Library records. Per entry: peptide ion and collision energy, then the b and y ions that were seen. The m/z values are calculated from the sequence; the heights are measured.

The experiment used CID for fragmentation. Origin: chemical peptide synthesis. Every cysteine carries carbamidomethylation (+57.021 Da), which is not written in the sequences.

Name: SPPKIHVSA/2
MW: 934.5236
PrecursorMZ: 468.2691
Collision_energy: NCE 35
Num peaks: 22
177.087 10 y2
185.092 27 b2
207.111 1 y4^2
262.166 1 b5^2
276.155 5 y3
282.145 3 b3
327.700 1 y6^2
330.695 4 b6^2
376.227 36 y7^2
380.229 47 b7^2
410.240 6 b4
413.214 6 y4
423.745 50 b8^2
424.753 35 y8^2
523.324 4 b5
526.298 4 y5
654.393 5 y6
660.383 17 b6
751.446 100 y7
759.451 19 b7
846.483 2 b8
848.499 1 y8

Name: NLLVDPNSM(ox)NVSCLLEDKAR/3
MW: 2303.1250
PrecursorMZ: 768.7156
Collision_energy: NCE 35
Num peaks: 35
228.134 3 b2
245.143 1 y4^2
246.156 1 y2
341.218 21 b3
366.206 1 y6^2
374.251 1 y3
440.287 7 b4
489.278 1 y4
546.279 1 y9^2
555.314 4 b5
618.321 1 y5
652.366 1 b6
652.835 1 y11^2
726.353 1 y12^2
731.405 4 y6
826.890 1 y14^2
844.489 1 y7
853.441 1 b8
875.417 48 y15^2
932.930 81 y16^2
982.464 100 y17^2
1000.477 1 b9
1004.519 1 y8
1029.995 1 b18^2
1065.514 1 b19^2
1091.551 1 y9
1095.548 1 y19^2
1114.520 1 b10
1190.620 1 y10
1213.588 1 b11
1304.663 1 y11
1451.698 1 y12
1460.651 1 b13
1538.730 1 y13
1864.853 1 y16

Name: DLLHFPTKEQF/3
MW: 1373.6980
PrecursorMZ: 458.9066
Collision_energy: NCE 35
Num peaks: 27
166.086 49 y1
229.118 100 b2
240.134 1 b4^2
276.145 2 y4^2
294.145 16 y2
313.668 4 b5^2
326.669 1 y5^2
342.202 5 b3
362.195 16 b6^2
375.195 17 y6^2
412.719 11 b7^2
423.187 8 y3
448.729 12 y7^2
479.261 7 b4
517.259 19 y8^2
541.287 7 b9^2
551.282 13 y4
605.317 57 b10^2
626.330 14 b5
630.343 2 y10^2
652.330 8 y5
723.382 1 b6
749.383 15 y6
824.430 1 b7
896.451 10 y7
952.525 1 b8
1081.568 1 b9

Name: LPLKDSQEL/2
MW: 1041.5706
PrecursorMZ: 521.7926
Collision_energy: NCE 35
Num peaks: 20
211.144 4 b2
261.145 4 y2
284.179 1 b5^2
324.228 4 b3
360.182 1 y6^2
389.203 3 y3
391.724 3 b7^2
416.724 5 y7^2
452.323 6 b4
456.245 56 b8^2
465.251 100 y8^2
476.235 7 y4
567.350 2 b5
591.262 4 y5
654.382 2 b6
719.357 7 y6
782.441 11 b7
832.441 9 y7
911.483 11 b8
929.494 4 y8

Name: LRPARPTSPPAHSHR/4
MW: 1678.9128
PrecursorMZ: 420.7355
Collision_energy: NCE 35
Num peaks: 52
133.741 1 y3^3
156.593 1 y2^2
175.119 16 y1
179.428 1 y4^3
184.126 1 b3^2
198.799 1 b5^3
200.109 2 y3^2
235.458 1 y6^3
267.809 1 y7^3
268.638 17 y4^2
270.192 7 b2
296.819 1 y8^3
297.695 22 b5^2
304.157 1 y5^2
312.178 6 y2
326.194 2 b9^3
330.502 1 y9^3
346.222 1 b6^2
352.683 1 y6^2
358.545 1 b10^3
362.853 2 y10^3
367.245 1 b3
382.224 2 b11^3
396.746 1 b7^2
399.210 41 y3
401.209 11 y7^2
414.887 1 y11^3
427.911 17 b12^3
438.282 2 b4
438.566 2 y12^3
440.262 36 b8^2
444.725 3 y8^2
456.921 12 b13^3
470.916 21 y13^3
488.788 3 b9^2
495.249 1 y9^2
536.269 12 y4
537.314 5 b10^2
543.776 5 y10^2
572.833 100 b11^2
594.383 1 b5
607.306 4 y5
641.362 12 b12^2
657.345 1 y12^2
684.878 7 b13^2
704.359 2 y6
705.871 1 y13^2
792.484 1 b7
801.411 1 y7
879.516 1 b8
888.443 1 y8
989.491 1 y9